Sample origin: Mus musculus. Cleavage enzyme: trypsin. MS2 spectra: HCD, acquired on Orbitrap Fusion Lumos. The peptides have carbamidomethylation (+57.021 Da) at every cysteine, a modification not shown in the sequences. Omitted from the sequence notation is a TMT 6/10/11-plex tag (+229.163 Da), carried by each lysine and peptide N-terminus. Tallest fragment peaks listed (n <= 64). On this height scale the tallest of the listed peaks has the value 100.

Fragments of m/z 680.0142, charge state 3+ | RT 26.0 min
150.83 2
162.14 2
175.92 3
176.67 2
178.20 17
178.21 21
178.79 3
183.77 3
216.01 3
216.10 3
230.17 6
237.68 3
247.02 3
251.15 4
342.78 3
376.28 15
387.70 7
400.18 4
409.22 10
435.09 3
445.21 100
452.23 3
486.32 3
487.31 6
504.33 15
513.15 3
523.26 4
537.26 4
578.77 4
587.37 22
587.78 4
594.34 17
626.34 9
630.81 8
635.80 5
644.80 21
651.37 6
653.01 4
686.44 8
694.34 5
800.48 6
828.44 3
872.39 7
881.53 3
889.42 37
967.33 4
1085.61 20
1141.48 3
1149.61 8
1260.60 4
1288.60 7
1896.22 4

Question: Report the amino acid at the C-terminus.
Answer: The residue is lysine (K).

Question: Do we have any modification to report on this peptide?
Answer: Yes, the peptide is modified: oxidation on M12.

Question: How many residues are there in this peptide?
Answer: 14 amino acid residues.

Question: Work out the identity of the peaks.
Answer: 376.28: y1, 504.33: y2, 651.37: y3, 1149.61: y8, 251.15: b2^2, 387.70: b5^2, 889.42: b6, 445.21: b6^2, 537.26: b8^2, 587.78: b9^2, 1288.60: b10, 644.80: b10^2, 694.34: b11^2, 486.32: y2-H2O, 487.31: y2-NH3, 587.37: y3-CH4SO, 686.44: y4-CH4SO, 800.48: y5-CH4SO, 1085.61: y8-CH4SO, 872.39: b6-NH3, 578.77: b9-H2O^2, 635.80: b10-H2O^2, 1260.60: a10, 216.10: internal TN, 400.18: internal PSTN, 230.17: intact tag

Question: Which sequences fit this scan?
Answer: {"RDGSEDPSTNVM(+15.99)QK": "99%"}